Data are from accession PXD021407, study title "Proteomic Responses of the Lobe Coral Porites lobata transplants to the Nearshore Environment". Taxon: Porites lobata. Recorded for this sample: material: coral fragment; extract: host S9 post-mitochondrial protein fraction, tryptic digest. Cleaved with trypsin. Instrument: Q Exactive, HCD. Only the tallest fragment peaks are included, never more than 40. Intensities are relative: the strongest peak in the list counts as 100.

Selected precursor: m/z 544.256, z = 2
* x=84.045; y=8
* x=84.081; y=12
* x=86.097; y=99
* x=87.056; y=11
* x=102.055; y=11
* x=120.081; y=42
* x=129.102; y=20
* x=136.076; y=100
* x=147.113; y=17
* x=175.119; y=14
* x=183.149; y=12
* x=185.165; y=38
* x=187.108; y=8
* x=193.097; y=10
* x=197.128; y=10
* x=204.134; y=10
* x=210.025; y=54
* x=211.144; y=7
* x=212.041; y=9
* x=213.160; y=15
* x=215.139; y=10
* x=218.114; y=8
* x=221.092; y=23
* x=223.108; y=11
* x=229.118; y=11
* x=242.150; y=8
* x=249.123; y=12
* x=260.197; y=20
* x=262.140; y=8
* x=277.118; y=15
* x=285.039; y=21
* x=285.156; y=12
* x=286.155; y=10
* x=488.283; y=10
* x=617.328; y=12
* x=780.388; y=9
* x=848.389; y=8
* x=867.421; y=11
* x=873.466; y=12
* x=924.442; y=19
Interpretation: YGSYEELAR
ID confidence: 99%
PTMs: none
Monoisotopic mass: 1086.4982 Da
Explained intensity: 43%
Protein match: Trans-1,2-dihydrobenzene-1,2-diol dehydrogenase (PLOB_00003813, A0ABN8QC00)
Organism: Porites lobata
Neutral mass: 1086.497 Da
Specificity: one end was not made by the enzyme
Residues the ladder does not order: E6-A8
Peak assignments: 84.045 is immonium E-H2O; 86.097 is immonium L/I; 102.055 is immonium E; 136.076 is immonium Y; 175.119 is y1+; 193.097 is a2+; 221.092 is b2+; 488.283 is y4+; 617.328 is y5+; 780.388 is y6+; 867.421 is y7+; 924.442 is y8+